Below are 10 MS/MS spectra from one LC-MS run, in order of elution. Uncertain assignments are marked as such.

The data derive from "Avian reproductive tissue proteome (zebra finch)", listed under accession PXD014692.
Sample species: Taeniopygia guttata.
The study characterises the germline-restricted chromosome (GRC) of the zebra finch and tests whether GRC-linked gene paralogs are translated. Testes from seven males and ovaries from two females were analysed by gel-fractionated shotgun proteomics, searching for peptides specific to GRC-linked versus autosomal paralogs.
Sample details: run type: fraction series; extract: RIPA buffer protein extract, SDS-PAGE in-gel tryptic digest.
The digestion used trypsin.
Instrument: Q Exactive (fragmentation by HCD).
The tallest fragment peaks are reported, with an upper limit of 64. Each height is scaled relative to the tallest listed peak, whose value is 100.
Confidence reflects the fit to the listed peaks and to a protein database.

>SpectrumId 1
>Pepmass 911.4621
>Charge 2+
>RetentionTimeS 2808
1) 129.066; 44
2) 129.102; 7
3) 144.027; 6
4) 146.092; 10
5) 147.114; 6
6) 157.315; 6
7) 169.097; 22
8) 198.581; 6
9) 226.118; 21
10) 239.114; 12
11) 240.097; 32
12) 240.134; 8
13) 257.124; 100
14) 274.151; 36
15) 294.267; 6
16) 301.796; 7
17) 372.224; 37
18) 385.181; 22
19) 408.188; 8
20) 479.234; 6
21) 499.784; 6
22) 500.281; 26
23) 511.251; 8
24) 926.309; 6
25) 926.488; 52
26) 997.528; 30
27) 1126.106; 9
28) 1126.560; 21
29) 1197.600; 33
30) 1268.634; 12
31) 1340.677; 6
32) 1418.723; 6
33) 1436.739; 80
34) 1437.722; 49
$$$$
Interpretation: GAQQPAAAEAPETVGAPQK selected as M+1
Chance of being right: 0.99
PTMs: none
Cleavages seen: 11 of 18
Species: Taeniopygia guttata
Order taken from the database: G1-A2, P5-A6, P11-V14, G15-A16, P17-Q18
Peak labels:
129.07 b_2
129.10 y_1-18
147.11 y_1
169.10 PA internal
226.12 QP internal
239.11 b_3-18
240.10 b_3-17
240.13 PAA internal
257.12 b_3
372.22 y_3
385.18 b_4
500.28 y_5
511.25 PAAAEA internal
926.49 y_9
997.53 y_10
1126.56 y_11
1197.60 y_12
1268.63 y_13
1418.72 y_15-18
1436.74 y_15

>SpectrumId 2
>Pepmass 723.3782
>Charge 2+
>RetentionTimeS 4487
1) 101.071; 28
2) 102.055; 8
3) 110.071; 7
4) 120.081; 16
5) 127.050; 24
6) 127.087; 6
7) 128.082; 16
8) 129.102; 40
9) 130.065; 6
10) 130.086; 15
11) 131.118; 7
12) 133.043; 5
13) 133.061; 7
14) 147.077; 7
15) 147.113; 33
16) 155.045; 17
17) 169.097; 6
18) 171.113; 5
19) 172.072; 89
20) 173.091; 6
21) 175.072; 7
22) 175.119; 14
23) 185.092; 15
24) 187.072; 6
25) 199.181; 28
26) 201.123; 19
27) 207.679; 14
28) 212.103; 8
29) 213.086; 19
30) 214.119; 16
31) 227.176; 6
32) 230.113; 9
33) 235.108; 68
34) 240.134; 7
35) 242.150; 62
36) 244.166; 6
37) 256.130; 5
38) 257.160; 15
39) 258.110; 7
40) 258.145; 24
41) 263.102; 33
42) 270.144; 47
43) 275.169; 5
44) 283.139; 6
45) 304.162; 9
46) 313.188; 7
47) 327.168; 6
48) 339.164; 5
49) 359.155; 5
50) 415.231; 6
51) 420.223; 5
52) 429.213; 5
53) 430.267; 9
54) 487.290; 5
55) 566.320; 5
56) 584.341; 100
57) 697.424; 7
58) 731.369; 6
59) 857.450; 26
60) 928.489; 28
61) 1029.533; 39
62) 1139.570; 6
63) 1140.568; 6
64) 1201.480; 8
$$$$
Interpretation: SSIQTAC[Carbamidomethyl]LPGPSVK selected as M+1
Chance of being right: 0.99
PTMs: carbamidomethylation on C7
Cleavages seen: 9 of 13
Species: Taeniopygia guttata
Order taken from the database: I3-Q4, P11-V13
Peak labels:
101.07 Q immonium
129.10 y_1-18
130.09 y_1-17
133.04 C(cam) immonium
147.08 a_2
147.11 y_1
175.07 b_2
270.14 b_3-18
339.16 PGPS internal
420.22 y_8-18(2+)
430.27 y_4
487.29 y_5
584.34 y_6
697.42 y_7
857.45 y_8
928.49 y_9
1029.53 y_10
1140.57 y_11-17

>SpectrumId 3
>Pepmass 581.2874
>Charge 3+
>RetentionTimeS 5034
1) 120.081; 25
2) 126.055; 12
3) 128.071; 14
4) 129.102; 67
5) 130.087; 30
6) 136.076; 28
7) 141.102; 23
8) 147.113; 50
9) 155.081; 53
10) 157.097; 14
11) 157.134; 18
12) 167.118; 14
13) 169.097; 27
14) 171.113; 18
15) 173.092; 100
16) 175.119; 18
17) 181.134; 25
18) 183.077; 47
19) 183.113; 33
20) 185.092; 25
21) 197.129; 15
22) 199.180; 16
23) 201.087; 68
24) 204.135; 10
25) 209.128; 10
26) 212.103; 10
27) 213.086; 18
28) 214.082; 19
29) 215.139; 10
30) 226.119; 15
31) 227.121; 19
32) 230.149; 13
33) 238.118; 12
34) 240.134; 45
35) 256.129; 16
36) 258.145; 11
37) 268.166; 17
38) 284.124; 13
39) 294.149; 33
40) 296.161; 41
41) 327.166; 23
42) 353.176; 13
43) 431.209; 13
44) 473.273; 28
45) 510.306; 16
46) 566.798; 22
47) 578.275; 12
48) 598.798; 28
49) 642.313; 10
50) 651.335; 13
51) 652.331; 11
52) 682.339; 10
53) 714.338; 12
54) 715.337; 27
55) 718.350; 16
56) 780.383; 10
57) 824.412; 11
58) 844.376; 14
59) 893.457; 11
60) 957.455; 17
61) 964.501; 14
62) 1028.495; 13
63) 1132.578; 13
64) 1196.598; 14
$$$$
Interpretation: EALGSSPAALEHFHM[Oxidation]K selected as M+1
Chance of being right: 0.98
PTMs: oxidation on M15
Cleavages seen: 12 of 15
Order taken from the database: E1-A2, G4-S6
Peak labels:
120.08 F immonium
129.10 y_1-18
130.09 y_1-17
147.11 y_1
173.09 a_2
183.08 b_2-18
201.09 b_2
230.15 y_2-64
238.12 SPA-18 internal
240.13 PAA internal
256.13 SPA internal
258.15 LGS internal
294.15 y_2
296.16 b_3-18
327.17 SPAA internal
353.18 b_4-18
431.21 y_3
566.80 y_10-64(2+)
578.28 y_4
598.80 y_10(2+)
642.31 b_7
651.34 y_5-64
682.34 y_13-64(2+)
714.34 y_13(2+)
715.34 y_5
780.38 y_6-64
844.38 y_6
893.46 y_7-64
957.46 y_7
964.50 y_8-64
1028.50 y_8
1196.60 y_10

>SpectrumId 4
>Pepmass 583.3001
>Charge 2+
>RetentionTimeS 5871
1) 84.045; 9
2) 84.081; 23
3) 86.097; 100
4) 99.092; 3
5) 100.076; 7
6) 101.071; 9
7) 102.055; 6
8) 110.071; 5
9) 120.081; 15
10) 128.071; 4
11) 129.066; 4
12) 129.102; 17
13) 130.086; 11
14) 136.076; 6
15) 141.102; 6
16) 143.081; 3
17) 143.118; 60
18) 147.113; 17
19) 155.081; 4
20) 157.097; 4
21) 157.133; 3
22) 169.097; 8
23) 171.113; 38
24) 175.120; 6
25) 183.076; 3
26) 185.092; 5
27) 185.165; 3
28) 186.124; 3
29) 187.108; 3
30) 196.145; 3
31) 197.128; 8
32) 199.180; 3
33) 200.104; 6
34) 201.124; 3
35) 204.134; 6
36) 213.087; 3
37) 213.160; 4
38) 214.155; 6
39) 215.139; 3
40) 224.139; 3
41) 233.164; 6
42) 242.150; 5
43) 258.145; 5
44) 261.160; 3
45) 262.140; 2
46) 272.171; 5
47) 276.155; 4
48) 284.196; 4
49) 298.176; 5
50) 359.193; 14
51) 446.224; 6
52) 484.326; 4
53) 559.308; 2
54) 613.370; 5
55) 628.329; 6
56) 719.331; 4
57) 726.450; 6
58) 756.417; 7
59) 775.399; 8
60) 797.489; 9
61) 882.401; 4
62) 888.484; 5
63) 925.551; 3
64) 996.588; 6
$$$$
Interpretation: none found

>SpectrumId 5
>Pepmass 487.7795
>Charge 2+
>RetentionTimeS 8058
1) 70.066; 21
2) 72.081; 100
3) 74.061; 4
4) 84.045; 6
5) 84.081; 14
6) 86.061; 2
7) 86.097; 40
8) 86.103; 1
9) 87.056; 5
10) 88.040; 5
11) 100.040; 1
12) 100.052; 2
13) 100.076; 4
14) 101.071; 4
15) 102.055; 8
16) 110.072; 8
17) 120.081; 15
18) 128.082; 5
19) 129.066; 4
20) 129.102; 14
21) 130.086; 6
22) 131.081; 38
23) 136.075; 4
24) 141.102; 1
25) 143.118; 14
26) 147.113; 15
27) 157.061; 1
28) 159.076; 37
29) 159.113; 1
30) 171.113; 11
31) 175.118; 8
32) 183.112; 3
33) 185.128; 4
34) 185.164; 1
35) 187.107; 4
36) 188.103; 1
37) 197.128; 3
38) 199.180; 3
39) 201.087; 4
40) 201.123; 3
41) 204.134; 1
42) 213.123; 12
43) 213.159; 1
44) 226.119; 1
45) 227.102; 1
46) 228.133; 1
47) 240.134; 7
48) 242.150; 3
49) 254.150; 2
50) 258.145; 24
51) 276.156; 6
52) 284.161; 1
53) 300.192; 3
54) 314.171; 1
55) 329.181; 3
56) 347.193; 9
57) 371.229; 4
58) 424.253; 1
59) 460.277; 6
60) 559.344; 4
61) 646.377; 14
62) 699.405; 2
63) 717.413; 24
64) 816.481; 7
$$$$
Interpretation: SAVASVLAEK
Chance of being right: 0.99
PTMs: none
Cleavages seen: 8 of 9
Species: Taeniopygia guttata
Order taken from the database: S1-A2
Peak labels:
72.08 V immonium
84.05 E-18 immonium
84.08 K-17 immonium
86.10 L/I immonium
102.06 E immonium
129.10 y_1-18
130.09 y_1-17
131.08 a_2
143.12 AV-28 internal
147.11 y_1
159.08 b_2
159.11 SV-28 internal
171.11 AV internal
185.13 LA internal
185.16 VL-28 internal
187.11 SV internal
201.09 AE internal
213.16 VL internal
240.13 b_3-18
242.15 AVA internal
258.15 b_3
276.16 y_2
300.19 SVL internal
314.17 LAE internal
329.18 b_4
347.19 y_3
371.23 ASVL internal
460.28 y_4
559.34 y_5
646.38 y_6
699.41 b_8
717.41 y_7
816.48 y_8

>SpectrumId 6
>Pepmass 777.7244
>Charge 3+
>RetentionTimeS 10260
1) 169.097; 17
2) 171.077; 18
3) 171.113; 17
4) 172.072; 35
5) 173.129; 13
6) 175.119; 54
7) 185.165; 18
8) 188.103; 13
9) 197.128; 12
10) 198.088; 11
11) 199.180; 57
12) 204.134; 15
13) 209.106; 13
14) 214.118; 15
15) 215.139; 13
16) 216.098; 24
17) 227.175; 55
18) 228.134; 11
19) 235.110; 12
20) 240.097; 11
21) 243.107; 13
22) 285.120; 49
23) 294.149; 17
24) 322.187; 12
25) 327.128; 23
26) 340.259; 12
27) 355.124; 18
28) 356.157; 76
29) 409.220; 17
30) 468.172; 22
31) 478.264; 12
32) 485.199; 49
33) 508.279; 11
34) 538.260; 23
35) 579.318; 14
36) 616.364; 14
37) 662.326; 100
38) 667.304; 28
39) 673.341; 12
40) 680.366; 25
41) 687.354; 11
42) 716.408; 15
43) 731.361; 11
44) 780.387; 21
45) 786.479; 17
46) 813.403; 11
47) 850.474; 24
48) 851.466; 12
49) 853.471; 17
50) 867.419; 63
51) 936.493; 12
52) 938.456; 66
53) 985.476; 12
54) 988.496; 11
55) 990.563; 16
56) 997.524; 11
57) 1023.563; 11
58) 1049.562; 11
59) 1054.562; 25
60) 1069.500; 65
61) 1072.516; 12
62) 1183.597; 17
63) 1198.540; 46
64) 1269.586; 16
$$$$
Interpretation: AHSYLTGTTAC[Carbamidomethyl]LGFGITATLM[Oxidation]K selected as M+1
Chance of being right: 0.90
PTMs: carbamidomethylation on C11 and oxidation on M21
Cleavages seen: 10 of 21
Order taken from the database: A1-H2, S3-Y4, L5-T6, G7-L12, G15-I16, T19-L20, M21-K22
Peak labels:
209.11 b_2
294.15 y_2
508.28 y_4
579.32 y_5
616.36 y_6-64
667.30 b_13(2+)
673.34 b_6
680.37 y_6
786.48 y_8-64
813.40 b_8-18
850.47 y_8
867.42 b_17-18(2+)
936.49 y_18(2+)
985.48 b_10-18
990.56 y_10-64
997.52 y_9
1054.56 y_10

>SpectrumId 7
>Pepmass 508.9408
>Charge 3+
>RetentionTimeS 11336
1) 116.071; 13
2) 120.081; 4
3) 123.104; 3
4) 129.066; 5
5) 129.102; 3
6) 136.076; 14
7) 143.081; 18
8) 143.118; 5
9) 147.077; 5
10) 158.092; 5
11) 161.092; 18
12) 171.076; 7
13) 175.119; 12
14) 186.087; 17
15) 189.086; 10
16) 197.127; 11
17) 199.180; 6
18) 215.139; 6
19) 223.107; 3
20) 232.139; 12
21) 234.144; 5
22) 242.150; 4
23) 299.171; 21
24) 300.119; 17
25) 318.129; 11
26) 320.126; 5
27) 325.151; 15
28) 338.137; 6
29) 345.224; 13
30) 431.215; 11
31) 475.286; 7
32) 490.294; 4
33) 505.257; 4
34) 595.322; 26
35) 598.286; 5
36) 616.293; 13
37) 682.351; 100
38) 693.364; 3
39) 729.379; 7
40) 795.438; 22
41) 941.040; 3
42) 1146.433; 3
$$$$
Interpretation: STEIGQLISSYLGR selected as M+1
Chance of being right: 0.99
PTMs: none
Cleavages seen: 10 of 13
Species: Taeniopygia guttata
Order taken from the database: S1-T2, G5-Q6, S10-Y11
Peak labels:
136.08 Y immonium
158.09 y_1-17
161.09 a_2
171.08 b_2-18
175.12 y_1
186.09 GQ internal
189.09 b_2
232.14 y_2
242.15 QL internal
299.17 IGQ internal
300.12 b_3-18
318.13 b_3
320.13 SSY-18 internal
338.14 SSY internal
345.22 y_3
431.22 b_4
595.32 y_5
598.29 b_6-18
616.29 b_6
682.35 y_6
729.38 b_7
795.44 y_7

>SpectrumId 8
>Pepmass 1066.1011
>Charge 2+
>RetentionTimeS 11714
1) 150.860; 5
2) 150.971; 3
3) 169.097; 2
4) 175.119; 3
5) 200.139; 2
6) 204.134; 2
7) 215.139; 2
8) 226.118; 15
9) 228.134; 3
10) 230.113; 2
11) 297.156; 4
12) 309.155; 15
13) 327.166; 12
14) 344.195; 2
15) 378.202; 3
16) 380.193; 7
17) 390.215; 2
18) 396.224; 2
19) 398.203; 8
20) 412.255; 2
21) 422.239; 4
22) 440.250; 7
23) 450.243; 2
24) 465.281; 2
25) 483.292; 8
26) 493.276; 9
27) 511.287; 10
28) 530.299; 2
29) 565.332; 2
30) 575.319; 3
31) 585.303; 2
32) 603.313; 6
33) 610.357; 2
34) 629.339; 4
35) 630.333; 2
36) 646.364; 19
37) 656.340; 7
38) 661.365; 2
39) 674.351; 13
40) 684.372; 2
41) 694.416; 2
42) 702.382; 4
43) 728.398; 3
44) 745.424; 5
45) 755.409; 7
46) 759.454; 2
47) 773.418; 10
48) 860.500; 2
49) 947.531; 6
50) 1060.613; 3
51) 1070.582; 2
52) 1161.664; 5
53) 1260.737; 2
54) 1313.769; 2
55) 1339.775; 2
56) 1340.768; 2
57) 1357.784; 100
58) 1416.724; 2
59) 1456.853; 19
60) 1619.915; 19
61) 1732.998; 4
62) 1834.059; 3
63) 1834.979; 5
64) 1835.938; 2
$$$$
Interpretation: APQTLYVPVTLSTIPVFQR selected as M+1
Chance of being right: 0.99
PTMs: none
Cleavages seen: 15 of 18
Order taken from the database: A1-P2, P15-V16, F17-Q18
Peak labels:
169.10 b_2
175.12 y_1
215.14 TL internal
226.12 PQ internal
230.11 QT internal
297.16 b_3
309.16 PQT-18 internal
327.17 PQT internal
344.20 PVF internal
378.20 TLY internal
380.19 b_4-18
398.20 b_4
440.25 PQTL internal
450.24 y_3
483.29 a_5
493.28 b_5-18
511.29 b_5
603.31 PQTLY internal
629.34 y_5-17
646.36 y_5
656.34 b_6-18
674.35 b_6
702.38 PQTLYV internal
745.42 a_7
755.41 b_7-18
759.45 y_6
773.42 b_7
860.50 y_7
947.53 y_8
1060.61 y_9
1070.58 b_10
1161.66 y_10
1260.74 y_11
1339.78 y_12-18
1340.77 y_12-17
1357.78 y_12
1456.85 y_13
1619.92 y_14
1733.00 y_15
1834.06 y_16

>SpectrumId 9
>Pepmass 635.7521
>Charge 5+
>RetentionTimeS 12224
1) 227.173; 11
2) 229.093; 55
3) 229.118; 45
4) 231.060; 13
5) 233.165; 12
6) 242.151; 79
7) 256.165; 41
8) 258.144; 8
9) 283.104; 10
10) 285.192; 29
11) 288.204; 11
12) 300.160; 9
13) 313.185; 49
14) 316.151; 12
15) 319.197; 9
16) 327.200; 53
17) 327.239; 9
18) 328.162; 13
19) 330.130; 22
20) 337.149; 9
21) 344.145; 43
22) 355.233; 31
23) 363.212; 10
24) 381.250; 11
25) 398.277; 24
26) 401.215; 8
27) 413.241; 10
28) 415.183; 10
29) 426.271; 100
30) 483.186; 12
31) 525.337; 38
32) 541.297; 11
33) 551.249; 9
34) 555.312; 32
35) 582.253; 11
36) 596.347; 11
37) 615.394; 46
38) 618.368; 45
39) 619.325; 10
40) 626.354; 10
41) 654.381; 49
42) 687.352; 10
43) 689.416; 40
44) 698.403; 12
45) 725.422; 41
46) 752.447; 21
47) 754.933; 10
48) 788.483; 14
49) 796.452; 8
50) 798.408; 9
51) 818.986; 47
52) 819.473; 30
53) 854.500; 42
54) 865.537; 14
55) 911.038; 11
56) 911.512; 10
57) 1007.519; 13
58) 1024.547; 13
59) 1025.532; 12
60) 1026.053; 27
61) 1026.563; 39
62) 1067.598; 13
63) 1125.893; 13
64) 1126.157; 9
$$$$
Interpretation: VAAALVEAANNVDDLAGALSKLSDLHAQKLR selected as M+1
Chance of being right: 0.98
PTMs: none
Cleavages seen: 18 of 30
Order taken from the database: V1-A3, G17-L19, S20-L22, S23-D24, A27-K29, L30-R31
Peak labels:
229.09 NN internal
229.12 VE internal
231.06 DD internal
242.15 b_3
256.17 AAL internal
285.19 a_4
288.20 y_2
313.19 b_4
316.15 LSD internal
327.20 AAAL internal
328.16 NNV internal
330.13 VDD internal
344.15 DDL internal
355.23 AALV internal
398.28 a_5
413.24 ALVE internal
415.18 DDLA internal
426.27 b_5
525.34 b_6
615.39 y_5
654.38 b_7
698.40 y_12(2+)
725.42 b_8
752.45 y_6
796.45 b_9
818.99 y_15(2+)
854.50 y_16(2+)
865.54 y_7
911.04 y_17(2+)
1007.52 b_11-17
1024.55 b_11
1026.05 y_19(2+)
1026.56 y_19(2+)+i
1067.60 y_9

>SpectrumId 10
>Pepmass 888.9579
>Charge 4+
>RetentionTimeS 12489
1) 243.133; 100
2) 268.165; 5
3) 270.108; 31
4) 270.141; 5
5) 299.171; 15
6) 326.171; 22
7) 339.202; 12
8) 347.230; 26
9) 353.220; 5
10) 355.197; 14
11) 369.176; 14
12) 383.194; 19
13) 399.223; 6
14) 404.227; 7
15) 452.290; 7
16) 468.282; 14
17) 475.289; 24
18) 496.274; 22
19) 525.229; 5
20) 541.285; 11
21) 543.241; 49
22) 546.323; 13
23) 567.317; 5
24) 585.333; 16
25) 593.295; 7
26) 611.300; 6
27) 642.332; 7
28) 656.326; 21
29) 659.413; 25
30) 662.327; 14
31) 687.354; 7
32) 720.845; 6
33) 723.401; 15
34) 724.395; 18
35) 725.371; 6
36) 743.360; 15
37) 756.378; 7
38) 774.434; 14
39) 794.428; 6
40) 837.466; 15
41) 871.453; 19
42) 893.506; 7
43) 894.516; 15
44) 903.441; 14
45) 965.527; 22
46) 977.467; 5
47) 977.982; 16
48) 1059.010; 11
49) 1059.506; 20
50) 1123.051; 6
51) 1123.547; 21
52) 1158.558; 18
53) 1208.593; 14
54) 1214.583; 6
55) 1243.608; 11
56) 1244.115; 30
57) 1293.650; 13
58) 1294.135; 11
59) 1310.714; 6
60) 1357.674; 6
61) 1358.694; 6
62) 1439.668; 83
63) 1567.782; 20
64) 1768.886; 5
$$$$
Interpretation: LEVGPDLIQVAVAQYADTVKPEFYFNTHQTR selected as M+3
Chance of being right: 0.98
PTMs: none
Cleavages seen: 19 of 30
Species: Taeniopygia guttata
Order taken from the database: L1-E2, V3-G4, A11-V12, A16-V19, P21-Y24, Q29-R31
Peak labels:
243.13 b_2
270.11 GPD internal
299.17 QVA internal
326.17 PDL internal
355.20 KPE internal
369.18 VGPD internal
383.19 EVGP internal
399.22 b_4
404.23 y_3
468.28 a_5
496.27 b_5
541.29 y_4
567.32 PDLIQ internal
593.30 b_6-18
611.30 b_6
642.33 y_5
724.40 b_7
756.38 y_6
837.47 b_8
903.44 y_7
965.53 b_9
977.47 y_16(2+)
1059.01 y_17(2+)
1059.51 y_17(2+)+i
1123.05 y_18(2+)
1123.55 y_18(2+)+i
1158.56 y_19(2+)
1243.61 y_21(2+)
1244.12 y_21(2+)+i
1439.67 y_11
1567.78 y_12